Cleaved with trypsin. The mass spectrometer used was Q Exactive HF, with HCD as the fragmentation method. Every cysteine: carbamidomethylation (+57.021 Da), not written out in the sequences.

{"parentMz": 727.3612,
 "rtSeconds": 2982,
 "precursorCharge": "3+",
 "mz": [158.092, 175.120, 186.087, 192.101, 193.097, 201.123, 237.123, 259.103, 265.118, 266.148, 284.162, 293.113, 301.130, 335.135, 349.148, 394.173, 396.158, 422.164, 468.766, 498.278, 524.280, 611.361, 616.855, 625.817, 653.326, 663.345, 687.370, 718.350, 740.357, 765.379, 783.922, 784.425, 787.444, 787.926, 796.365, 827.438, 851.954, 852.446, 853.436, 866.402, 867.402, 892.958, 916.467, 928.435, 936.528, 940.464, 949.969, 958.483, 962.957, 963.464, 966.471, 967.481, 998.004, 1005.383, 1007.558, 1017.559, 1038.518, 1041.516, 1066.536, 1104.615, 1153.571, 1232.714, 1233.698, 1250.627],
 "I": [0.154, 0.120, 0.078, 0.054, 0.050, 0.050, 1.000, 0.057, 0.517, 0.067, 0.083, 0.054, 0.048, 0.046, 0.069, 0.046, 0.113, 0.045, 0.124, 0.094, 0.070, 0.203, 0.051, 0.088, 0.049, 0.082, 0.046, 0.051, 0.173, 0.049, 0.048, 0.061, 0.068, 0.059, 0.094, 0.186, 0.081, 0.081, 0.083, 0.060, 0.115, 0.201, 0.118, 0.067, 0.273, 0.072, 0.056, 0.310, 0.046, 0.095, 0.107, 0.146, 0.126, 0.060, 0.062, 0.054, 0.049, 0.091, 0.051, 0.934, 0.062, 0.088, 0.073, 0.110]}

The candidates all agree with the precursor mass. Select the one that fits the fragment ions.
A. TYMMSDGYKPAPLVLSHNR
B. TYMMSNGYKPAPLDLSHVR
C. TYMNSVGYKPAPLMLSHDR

Option B: TYMMSNGYKPAPLDLSHVR.

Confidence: secure
Assignments: y1-NH3+ (158.092), y1+ (175.120), internal-LS (201.123), a2+ (237.123), internal-SNG (259.103), b2+ (265.118), internal-PAP (266.148), internal-NGY (335.135), b3+ (396.158), internal-SNGY (422.164), y8++ (468.766), y4+ (498.278), y5+ (611.361), y11++ (616.855), internal-PLDLSH (663.345), y14++ (783.922), y14++ M+1 (784.425), y15++ (827.438), y16++ (892.958), y8+ (936.528), y17-NH3++ (949.969), y17++ (958.483), y9+ (1007.558), y10+ (1104.615), y11+ (1232.714)